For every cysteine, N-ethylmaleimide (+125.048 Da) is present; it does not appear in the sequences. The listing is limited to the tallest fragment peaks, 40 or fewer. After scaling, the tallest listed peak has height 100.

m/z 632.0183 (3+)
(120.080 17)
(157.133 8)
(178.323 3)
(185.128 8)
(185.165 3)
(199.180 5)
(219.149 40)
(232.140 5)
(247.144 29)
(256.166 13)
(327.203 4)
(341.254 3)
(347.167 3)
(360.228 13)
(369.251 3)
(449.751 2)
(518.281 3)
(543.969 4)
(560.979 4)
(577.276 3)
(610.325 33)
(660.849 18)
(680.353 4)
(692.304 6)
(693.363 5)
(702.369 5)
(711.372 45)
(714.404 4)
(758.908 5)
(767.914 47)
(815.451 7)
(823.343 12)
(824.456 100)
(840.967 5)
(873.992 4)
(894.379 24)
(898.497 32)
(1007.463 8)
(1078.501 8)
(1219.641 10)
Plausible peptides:
1. FVLLTTPSHPSPETVLR [0.99]
PTMs: none
Elemental formula: C87H140N22O25
Monoisotopic mass: 1893.0360 Da
Precursor error: -1.5 ppm
Explained intensity: 74%
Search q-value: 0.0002
Neutral mass: 1893.033 Da
Peak assignments: 120.08 imm. F, 219.15 a2, 247.14 b2, 360.23 b3, 449.75 y8 2+, 518.28 y9 2+, 610.33 y11 2+, 660.85 y12 2+, 702.37 y13-H2O 2+, 711.37 y13 2+, 758.91 y14-H2O 2+, 767.91 y14 2+, 815.45 y15-H2O 2+, 824.46 y15 2+, 873.99 y16 2+, 898.50 y8, 1219.64 y11

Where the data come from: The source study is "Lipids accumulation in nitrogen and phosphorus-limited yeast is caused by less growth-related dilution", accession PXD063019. Species listed for the study: Yarrowia lipolytica and Rhodotorula toruloides. Sample details: strain: IFO0880; material: cells; method: label-free data-dependent acquisition, Orbitrap Fusion Lumos. Digest: trypsin. MS/MS fragmentation: HCD.